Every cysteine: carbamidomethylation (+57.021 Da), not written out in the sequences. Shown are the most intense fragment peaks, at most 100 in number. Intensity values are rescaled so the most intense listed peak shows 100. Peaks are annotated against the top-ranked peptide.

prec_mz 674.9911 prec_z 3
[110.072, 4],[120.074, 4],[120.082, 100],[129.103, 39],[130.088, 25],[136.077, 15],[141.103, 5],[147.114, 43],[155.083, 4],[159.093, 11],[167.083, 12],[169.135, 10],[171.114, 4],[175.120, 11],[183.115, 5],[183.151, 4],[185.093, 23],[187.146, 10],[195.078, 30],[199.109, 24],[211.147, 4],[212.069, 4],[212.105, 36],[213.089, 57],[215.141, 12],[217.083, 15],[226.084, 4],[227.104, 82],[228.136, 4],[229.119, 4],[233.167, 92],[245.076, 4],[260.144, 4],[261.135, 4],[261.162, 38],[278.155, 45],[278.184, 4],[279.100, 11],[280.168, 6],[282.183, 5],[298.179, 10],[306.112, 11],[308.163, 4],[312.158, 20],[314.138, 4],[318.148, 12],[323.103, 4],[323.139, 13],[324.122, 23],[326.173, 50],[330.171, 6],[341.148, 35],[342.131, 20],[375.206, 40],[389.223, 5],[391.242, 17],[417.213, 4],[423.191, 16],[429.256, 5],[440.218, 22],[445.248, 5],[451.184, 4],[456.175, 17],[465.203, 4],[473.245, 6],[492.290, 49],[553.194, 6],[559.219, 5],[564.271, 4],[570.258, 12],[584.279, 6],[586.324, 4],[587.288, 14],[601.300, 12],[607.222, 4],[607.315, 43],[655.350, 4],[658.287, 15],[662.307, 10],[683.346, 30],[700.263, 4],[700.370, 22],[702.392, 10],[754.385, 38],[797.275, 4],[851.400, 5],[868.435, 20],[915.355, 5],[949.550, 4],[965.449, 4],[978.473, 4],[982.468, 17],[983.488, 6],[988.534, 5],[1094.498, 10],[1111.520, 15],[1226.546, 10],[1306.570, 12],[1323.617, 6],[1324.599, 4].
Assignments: imm F at 120.082, y1-H2O at 129.103, y1-NH3 at 130.088, y1 at 147.114, internal-PD-CO at 185.093, internal-TL-CO at 187.146, internal-PE-CO at 199.109, internal-NP at 212.105, internal-PD at 213.089, internal-TL at 215.141, internal-DT at 217.083, internal-PE at 227.104, internal-IN at 228.136, internal-EV at 229.119, a2 at 233.167, y2-H2O at 260.144, b2 at 261.162, y2 at 278.155, internal-PEV-H2O at 308.163, internal-VPD at 312.158, internal-NPE-H2O at 323.139, internal-PDE-H2O at 324.122, internal-PEV at 326.173, internal-DTL at 330.171, internal-NPE at 341.148, internal-PDE at 342.131, b3 at 375.206, y3 at 391.242, internal-NPEV at 440.218, internal-PDEN at 456.175, y4 at 492.290, b5-NH3 at 584.279, b5 at 601.300, y5 at 607.315, y11²⁺ at 662.307, b6-NH3 at 683.346, b6 at 700.370, y6 at 754.385, y7-NH3 at 851.400, y7 at 868.435, y8-NH3 at 965.449, y8 at 982.468, y9-NH3 at 1094.498, y9 at 1111.520, y10 at 1226.546, y11-NH3 at 1306.570, y11 at 1323.617
Putative peptide: FINPEVPDENNFDTLMK - 99%
Calculated mass: 2021.9404 Da | Intensity explained: 77% | Protein's organism: Homo sapiens | Order not shown by the fragments: F1-I2, P4-E5

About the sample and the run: This sample is of Homo sapiens origin. Ion dissociation was performed by HCD.